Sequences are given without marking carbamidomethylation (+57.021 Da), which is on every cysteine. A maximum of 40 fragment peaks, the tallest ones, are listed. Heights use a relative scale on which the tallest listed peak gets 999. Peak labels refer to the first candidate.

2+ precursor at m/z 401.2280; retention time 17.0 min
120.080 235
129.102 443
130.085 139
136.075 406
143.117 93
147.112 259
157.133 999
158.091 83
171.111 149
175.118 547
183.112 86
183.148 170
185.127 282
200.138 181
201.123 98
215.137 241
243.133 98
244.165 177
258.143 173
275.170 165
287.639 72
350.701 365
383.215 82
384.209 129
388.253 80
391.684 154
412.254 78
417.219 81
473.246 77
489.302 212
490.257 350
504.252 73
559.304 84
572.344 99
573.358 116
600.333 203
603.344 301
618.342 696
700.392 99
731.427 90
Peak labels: 158.09 = y1-17 | 171.11 = a2 | 175.12 = y1 | 350.70 = y6(2+) | 490.26 = y4 | 603.34 = y5 | 700.39 = y6
Hits:
1. TPIEVSR (95%)
Modified residues: none
Molecular formula: C34H60N10O12
Theoretical neutral mass: 800.4392 Da
Precursor error: +2.8 ppm
Share of listed intensity explained: 22%
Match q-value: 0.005
Protein match: Epoxide hydrolase (CELE_W01A11.1, Q23068)
Location: 409-415
Neutral mass: 800.441 Da
Residues whose order the peaks leave open: E4-S6

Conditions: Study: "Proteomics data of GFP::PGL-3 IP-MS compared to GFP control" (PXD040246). Material from Caenorhabditis elegans was analysed. Recorded for this sample: material: embryos; treatment: heat stress (26 °C); extract: GFP-Trap immunoprecipitation. The digesting enzyme was trypsin. The fragmentation method was HCD, and the measurements were made on Orbitrap Exploris 480.